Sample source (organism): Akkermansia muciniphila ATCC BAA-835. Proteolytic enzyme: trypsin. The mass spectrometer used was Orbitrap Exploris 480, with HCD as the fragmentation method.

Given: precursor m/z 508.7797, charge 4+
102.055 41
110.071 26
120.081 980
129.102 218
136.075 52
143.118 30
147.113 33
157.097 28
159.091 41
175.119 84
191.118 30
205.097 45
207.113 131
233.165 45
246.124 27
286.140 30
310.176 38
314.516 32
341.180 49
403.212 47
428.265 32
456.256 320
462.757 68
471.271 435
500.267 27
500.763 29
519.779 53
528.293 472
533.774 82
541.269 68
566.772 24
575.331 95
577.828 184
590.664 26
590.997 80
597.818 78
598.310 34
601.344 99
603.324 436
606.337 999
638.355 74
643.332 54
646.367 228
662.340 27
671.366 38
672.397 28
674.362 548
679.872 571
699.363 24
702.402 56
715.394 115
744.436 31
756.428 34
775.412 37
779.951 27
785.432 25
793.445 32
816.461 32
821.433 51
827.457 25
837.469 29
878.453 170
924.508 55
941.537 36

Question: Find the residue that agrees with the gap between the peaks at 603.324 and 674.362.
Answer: Spacing 71.038 -> alanine (A), residue mass 71.037.

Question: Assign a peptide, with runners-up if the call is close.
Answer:
  RLGEFAFGVNPAITRPMR, probability 0.99

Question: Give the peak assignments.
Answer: 175.12 is y1, 403.21 is y3, 941.54 is y8, 471.27 is y8++, 314.52 is y8+++, 528.29 is y9++, 577.83 is y10++, 606.34 is y11++, 679.87 is y12++, 715.39 is y13++, 456.26 is b4, 603.32 is b5, 674.36 is b6, 821.43 is b7, 878.45 is b8, 643.33 is y5-NH3, 827.46 is y7-NH3, 924.51 is y8-NH3, 462.76 is y8-NH3++, 519.78 is y9-NH3++, 597.82 is y11-NH3++, 428.27 is a4, 575.33 is a5, 646.37 is a6, 129.10 is int. GV-CO, 157.10 is int. GV, 205.10 is int. FG, 102.06 is immonium E, 120.08 is immonium F

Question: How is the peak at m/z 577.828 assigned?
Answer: The signal at m/z 577.828 corresponds to y10++, namely the last 10 residues (VNPAITRPMR), charge 2+.

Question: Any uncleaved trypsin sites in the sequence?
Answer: Yes: after R1 (1 in all).

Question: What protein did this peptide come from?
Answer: Aminopeptidase (Amuc_1280, B2URM0), residues 278 to 295.

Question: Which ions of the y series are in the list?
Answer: y1, y3, y8, y9, y10, y11, y12 and y13.